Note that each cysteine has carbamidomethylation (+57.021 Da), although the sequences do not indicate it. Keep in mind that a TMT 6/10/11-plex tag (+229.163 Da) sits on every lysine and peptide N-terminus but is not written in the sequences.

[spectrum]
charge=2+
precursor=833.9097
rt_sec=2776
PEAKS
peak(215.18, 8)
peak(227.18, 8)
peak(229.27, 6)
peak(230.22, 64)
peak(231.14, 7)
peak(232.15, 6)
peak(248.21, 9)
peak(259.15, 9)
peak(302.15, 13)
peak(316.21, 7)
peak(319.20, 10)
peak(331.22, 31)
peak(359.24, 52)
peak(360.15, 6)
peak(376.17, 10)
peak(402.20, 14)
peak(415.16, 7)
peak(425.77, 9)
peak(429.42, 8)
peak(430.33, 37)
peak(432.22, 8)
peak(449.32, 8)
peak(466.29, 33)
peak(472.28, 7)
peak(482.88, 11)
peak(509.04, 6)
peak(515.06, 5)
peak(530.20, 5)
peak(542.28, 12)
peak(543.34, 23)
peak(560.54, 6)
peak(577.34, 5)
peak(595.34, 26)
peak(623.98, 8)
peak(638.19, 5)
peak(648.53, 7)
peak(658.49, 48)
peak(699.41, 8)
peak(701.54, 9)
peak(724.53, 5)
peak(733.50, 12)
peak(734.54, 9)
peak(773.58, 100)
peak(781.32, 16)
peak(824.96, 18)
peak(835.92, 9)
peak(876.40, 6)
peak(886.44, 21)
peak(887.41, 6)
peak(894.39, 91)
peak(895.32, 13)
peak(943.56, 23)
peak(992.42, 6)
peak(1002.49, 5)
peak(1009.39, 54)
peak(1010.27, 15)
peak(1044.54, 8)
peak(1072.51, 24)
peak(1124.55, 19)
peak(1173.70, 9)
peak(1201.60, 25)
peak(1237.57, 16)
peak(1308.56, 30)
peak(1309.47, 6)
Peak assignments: 232.15 (y2), 319.20 (y3), 466.29 (y4), 595.34 (y5), 781.32 (y7), 894.39 (y8), 1009.39 (y9), 1124.55 (y10), 1237.57 (y11), 1308.56 (y12), 359.24 (b1), 430.33 (b2), 543.34 (b3), 658.49 (b4), 773.58 (b5), 886.44 (b6), 943.56 (b7), 1072.51 (b8), 1201.60 (b9), 215.18 (y2-NH3), 302.15 (y3-NH3), 449.32 (y4-NH3), 577.34 (y5-H2O), 876.40 (y8-H2O), 992.42 (y9-NH3), 331.22 (a1), 402.20 (a2), 1044.54 (a8), 824.96 (precursor-H2O 2+), 360.15 (b1 isotope), 887.41 (b6 isotope), 895.32 (y8 isotope), 1010.27 (y9 isotope), 1309.47 (y12 isotope)
Putative peptide: EALDDLGEEFSGR (0.99)
PTMs: only the fixed ones | Precursor mass error: -0.0 ppm | Matched intensity: 74% | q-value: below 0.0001 | Protein match: Cytochrome P450 2C55 (Cyp2c55, Q9D816) | Protein's organism: Mus musculus | Stretches of unproven order: G12-R13

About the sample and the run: Derived from Mus musculus. Proteolysis was carried out with trypsin. Mass spectrometer used: Orbitrap Eclipse. The fragment scans are low resolution (about ±0.5 m/z).